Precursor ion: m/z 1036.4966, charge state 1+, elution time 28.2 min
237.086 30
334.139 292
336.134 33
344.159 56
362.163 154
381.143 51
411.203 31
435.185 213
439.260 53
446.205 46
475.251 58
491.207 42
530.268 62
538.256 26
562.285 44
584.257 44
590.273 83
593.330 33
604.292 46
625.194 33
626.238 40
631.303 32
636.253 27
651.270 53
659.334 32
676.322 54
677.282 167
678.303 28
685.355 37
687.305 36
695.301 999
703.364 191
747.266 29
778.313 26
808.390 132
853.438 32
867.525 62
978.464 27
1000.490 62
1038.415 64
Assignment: EVIPYTPAM[Oxidation] (0.99)
Calculated mass: 1035.4947 Da
Precursor error: -5.2 ppm
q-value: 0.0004
Source protein: Heme oxygenase 1 (HMOX1, P09601)
Taxon: Homo sapiens
Measured neutral mass: 1035.489 Da
Residues the ladder does not order: E1-V2, A8-M9
Peak assignments:
237.086 → y2+
334.139 → y3+
344.159 → internal PYT-H2O
362.163 → internal PYT
435.185 → y4+
439.260 → b4+
475.251 → internal IPYT
631.303 → y6-CH4SO+
677.282 → y6-H2O+
685.355 → b6-H2O+
695.301 → y6+
703.364 → b6+
808.390 → y7+
853.438 → b8-H2O+

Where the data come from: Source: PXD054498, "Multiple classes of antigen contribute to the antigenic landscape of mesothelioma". The sample was sourced from Homo sapiens. Sample details: material: pleural effusion cells; clinical group: epithelioid malignant pleural mesothelioma; extract: HLA class I peptides (W6/32 immunoprecipitation). Peptides analyzed as is, no protease digest. For these measurements the instrument was Bruker Daltonics timsTOF series.